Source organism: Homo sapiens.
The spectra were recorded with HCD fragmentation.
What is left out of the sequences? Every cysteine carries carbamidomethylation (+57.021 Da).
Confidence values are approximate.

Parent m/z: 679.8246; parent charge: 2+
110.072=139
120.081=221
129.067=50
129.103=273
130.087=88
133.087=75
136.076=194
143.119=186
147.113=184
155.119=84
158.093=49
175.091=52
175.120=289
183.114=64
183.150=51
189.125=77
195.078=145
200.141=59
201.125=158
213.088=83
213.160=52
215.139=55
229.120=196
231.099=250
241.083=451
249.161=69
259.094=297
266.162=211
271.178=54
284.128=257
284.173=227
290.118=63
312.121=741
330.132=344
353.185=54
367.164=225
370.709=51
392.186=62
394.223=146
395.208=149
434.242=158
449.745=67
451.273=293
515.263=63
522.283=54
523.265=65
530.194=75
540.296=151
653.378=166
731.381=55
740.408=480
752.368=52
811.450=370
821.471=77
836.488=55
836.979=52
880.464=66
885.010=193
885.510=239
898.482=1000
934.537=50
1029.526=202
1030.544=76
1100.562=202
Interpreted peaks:
y1 +K: 147.113
y2 +H: 284.173
y4 +QQ: 540.296
y5 +L: 653.378
y6 +S: 740.408
y6++: 370.709
y7 +A: 811.450
y8 +S: 898.482
y8++: 449.745
y9 +M: 1029.526
y9++: 515.263
y10 +A: 1100.562
b2 +EE: 259.094
b3 +A: 330.132
y1-H2O: 129.103
y1-NH3: 130.087
y2-H2O: 266.162
y3-H2O: 394.223
y3-NH3: 395.208
y4-H2O: 522.283
y4-NH3: 523.265
y8-H2O: 880.464
b2-H2O: 241.083
b3-H2O: 312.121
b5-H2O: 530.194
a2: 231.099
internal-SL-H2O: 183.114
internal-SL: 201.125
internal-AMS: 290.118
imm(H): 110.072
Top hit: EEAMSASLQQHK
Est. probability: 99%
Elemental formula: C55H91N17O21S
Monoisotopic mass: 1357.6296 Da
Precursor error: +3.7 ppm
Intensity explained: 63%
Protein match: Exocyst complex component 4 (EXOC4, Q96A65)
Location: 825-836
Species: Homo sapiens
Precursor neutral mass: 1357.635 Da